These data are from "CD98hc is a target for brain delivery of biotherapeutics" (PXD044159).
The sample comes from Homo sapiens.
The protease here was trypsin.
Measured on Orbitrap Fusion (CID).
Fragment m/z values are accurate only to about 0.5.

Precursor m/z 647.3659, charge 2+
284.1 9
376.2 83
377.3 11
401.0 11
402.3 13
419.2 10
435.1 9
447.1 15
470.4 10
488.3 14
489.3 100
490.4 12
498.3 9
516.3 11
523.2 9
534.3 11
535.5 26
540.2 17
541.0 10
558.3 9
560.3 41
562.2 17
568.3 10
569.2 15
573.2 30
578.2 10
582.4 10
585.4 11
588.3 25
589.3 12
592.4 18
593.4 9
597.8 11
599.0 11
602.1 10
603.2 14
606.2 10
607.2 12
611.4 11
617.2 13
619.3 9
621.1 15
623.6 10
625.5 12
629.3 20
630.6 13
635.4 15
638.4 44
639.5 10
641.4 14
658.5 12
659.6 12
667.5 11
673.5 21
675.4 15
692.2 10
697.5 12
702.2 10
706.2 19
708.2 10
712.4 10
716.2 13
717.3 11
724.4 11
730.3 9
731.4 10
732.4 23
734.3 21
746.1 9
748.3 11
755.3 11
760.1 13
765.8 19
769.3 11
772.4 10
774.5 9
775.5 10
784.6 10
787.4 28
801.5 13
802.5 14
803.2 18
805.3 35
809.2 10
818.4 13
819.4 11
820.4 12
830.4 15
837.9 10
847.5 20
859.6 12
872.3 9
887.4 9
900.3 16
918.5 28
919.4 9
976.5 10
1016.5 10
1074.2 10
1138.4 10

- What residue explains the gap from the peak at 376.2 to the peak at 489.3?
  Spacing 113.1 -> leucine or isoleucine (L/I), residue mass 113.1.

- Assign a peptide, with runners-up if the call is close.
  LGFEDGSVLK(tmt) (99%)

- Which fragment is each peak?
  376.2 = y1, 377.3 = y1 isotope, 419.2 = a4, 447.1 = b4, 489.3 = y2, 490.4 = y2 isotope, 562.2 = b5, 588.3 = y3, 589.3 = y3 isotope, 638.4 = prec-18^2+, 675.4 = y4, 706.2 = b7, 732.4 = y5, 805.3 = b8, 847.5 = y6, 918.5 = b9, 919.4 = b9 isotope, 976.5 = y7

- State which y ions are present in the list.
  y1, y2, y3, y4, y5, y6 and y7.

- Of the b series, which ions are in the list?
  b4, b5, b7, b8 and b9.

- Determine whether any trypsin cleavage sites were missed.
  None.

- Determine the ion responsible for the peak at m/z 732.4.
  The annotation at m/z 732.4 is y5, which stands for the last 5 residues (GSVLK), charge 1+.